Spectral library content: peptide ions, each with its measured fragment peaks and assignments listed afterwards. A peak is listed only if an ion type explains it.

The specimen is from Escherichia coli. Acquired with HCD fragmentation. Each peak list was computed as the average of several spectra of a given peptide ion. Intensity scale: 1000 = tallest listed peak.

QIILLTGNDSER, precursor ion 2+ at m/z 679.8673
Mz 101.071 Int 149 a_1
Mz 175.119 Int 324 y_1
Mz 214.155 Int 855 a_2
Mz 224.139 Int 308 b_2-H2O
Mz 242.150 Int 610 b_2
Mz 337.223 Int 247 b_3-H2O
Mz 338.207 Int 287 b_3-NH3
Mz 355.233 Int 351 b_3
Mz 391.193 Int 209 y_3
Mz 450.307 Int 130 b_4-H2O
Mz 451.292 Int 154 b_4-NH3
Mz 468.317 Int 123 b_4
Mz 670.862 Int 261 parent-H2O++
Mz 677.284 Int 448 y_6
Mz 778.331 Int 1000 y_7
Mz 891.416 Int 807 y_8
Mz 1004.499 Int 730 y_9
Mz 1117.584 Int 755 y_10
Match confidence: 0.99

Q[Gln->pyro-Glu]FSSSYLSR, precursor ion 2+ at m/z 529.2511
Mz 86.097 Int 853 immonium L/I
Mz 120.082 Int 443 immonium F
Mz 136.077 Int 376 immonium Y
Mz 147.077 Int 396 int SS-CO
Mz 157.061 Int 349 int SS-H2O
Mz 175.072 Int 182 int SS
Mz 175.120 Int 496 y_1
Mz 231.114 Int 786 a_2
Mz 245.126 Int 214 y_2-NH3
Mz 259.109 Int 379 b_2
Mz 262.152 Int 958 y_2
Mz 346.141 Int 561 b_3
Mz 375.237 Int 837 y_3
Mz 415.163 Int 159 b_4-H2O
Mz 538.301 Int 882 y_4
Mz 625.333 Int 1000 y_5
Mz 712.366 Int 459 y_6
Mz 799.396 Int 276 y_7
Match confidence: 0.99

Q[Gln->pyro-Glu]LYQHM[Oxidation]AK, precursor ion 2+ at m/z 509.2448
Mz 84.045 Int 228 a_1
Mz 84.081 Int 592 immonium K-NH3
Mz 86.097 Int 657 immonium L/I
Mz 101.071 Int 446 immonium Q
Mz 110.072 Int 405 immonium H
Mz 129.102 Int 899 y_1-H2O
Mz 130.086 Int 252 y_1-NH3
Mz 136.076 Int 1000 immonium Y
Mz 147.113 Int 361 y_1
Mz 197.128 Int 299 a_2
Mz 201.123 Int 115 y_2-NH3
Mz 218.150 Int 120 y_2
Mz 285.101 Int 71 int HM[Oxidation]
Mz 292.131 Int 65 int YQ
Mz 301.187 Int 80 y_3-CH4SO
Mz 307.142 Int 61 y_5-NH3++
Mz 365.186 Int 215 y_3
Mz 397.187 Int 112 y_6++
Mz 438.246 Int 140 y_4-CH4SO
Mz 477.246 Int 416 parent-CH4SO++
Mz 502.244 Int 241 y_4
Mz 613.278 Int 69 y_5-NH3
Mz 630.303 Int 70 y_5
Mz 653.305 Int 64 b_5
Match confidence: 0.99

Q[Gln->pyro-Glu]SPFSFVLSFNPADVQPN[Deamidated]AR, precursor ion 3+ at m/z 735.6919
Mz 169.098 Int 56 int PA
Mz 175.119 Int 166 y_1
Mz 185.165 Int 65 int VL-CO
Mz 201.123 Int 107 int LS
Mz 213.159 Int 62 int VL
Mz 228.134 Int 109 int VQ
Mz 246.156 Int 1000 y_2
Mz 262.119 Int 193 int FN
Mz 278.114 Int 129 b_3-H2O
Mz 296.124 Int 409 b_3
Mz 334.176 Int 57 int SFV
Mz 349.151 Int 110 int SFN
Mz 361.182 Int 58 y_3
Mz 415.197 Int 215 a_4
Mz 443.191 Int 238 b_4
Mz 458.236 Int 688 y_4
Mz 502.226 Int 103 a_5
Mz 512.212 Int 403 b_5-H2O
Mz 530.223 Int 120 b_5
Mz 586.295 Int 168 y_5
Mz 659.279 Int 344 b_6-H2O
Mz 685.364 Int 209 y_6
Mz 776.363 Int 186 b_7
Mz 800.390 Int 394 y_7
Mz 968.481 Int 721 y_9
Mz 1082.523 Int 58 y_10
Mz 1083.531 Int 62 y_10 iso1
Match confidence: 0.99

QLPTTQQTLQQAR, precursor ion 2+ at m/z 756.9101
Mz 171.112 Int 129 int PT-CO
Mz 175.119 Int 122 y_1
Mz 199.107 Int 143 int PT
Mz 214.154 Int 627 a_2
Mz 224.139 Int 188 b_2-H2O
Mz 242.150 Int 186 b_2
Mz 428.213 Int 134 int PTTQ
Mz 502.272 Int 153 y_4
Mz 615.355 Int 132 y_5
Mz 627.332 Int 122 y_11-H2O++
Mz 627.826 Int 145 y_11-NH3++
Mz 636.338 Int 904 y_11++
Mz 716.403 Int 288 y_6
Mz 747.906 Int 311 parent-H2O++
Mz 844.461 Int 351 y_7
Mz 972.519 Int 260 y_8
Mz 1073.569 Int 268 y_9
Mz 1174.618 Int 178 y_10
Mz 1271.669 Int 1000 y_11
Match confidence: 0.99